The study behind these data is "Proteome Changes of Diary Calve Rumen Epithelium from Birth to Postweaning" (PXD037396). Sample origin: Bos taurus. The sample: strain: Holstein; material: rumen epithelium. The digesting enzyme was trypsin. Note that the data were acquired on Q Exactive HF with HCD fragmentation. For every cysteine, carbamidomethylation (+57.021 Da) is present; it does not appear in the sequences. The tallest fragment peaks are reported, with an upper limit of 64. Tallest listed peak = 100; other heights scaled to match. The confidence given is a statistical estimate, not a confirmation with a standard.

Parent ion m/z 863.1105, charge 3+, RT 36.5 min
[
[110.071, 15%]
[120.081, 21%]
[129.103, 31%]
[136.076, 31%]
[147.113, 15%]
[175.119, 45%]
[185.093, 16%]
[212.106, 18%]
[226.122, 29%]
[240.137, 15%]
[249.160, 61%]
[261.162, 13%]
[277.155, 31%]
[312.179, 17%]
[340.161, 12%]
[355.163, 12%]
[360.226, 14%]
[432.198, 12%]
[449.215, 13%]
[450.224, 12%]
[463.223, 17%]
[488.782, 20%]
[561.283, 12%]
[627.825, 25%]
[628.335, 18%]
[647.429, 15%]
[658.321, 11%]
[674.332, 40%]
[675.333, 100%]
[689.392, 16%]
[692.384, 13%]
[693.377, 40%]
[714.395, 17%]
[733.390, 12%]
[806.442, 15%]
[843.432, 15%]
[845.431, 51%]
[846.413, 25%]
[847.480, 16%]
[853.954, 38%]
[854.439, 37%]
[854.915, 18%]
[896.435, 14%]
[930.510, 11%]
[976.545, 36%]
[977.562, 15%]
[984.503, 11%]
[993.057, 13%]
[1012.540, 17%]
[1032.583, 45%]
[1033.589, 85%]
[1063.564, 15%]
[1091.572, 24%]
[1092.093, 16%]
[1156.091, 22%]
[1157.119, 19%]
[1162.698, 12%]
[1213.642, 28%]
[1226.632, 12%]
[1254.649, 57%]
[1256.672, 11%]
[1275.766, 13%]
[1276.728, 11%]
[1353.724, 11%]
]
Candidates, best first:
* YLEGTGCIAGVLVPAKDEPGRQEK (prob. 90%)
Molecular formula: C112H183N31O37S; Matched intensity: 27%; Bonds covered: 10 of 23; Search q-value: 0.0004; Protein: Epiplakin 1 (EPPK1, A0A3Q1LMV9); Protein positions: 2217-2240; Taxon: Bos taurus; Stretches of unproven order: Y1-L2, G6-I8, A9-L12, P14-D17, P19-E23
Peak assignments: 129.103 y1-18, 136.076 imm Y, 147.113 y1, 249.160 a2, 277.155 b2, 463.223 b4, 627.825 y11^2, 714.395 y6, 806.442 b16-18^2, 843.432 y7, 847.480 y16^2, 1012.540 y19^2, 1091.572 y21^2, 1156.091 y22^2, 1254.649 y11, 1353.724 y12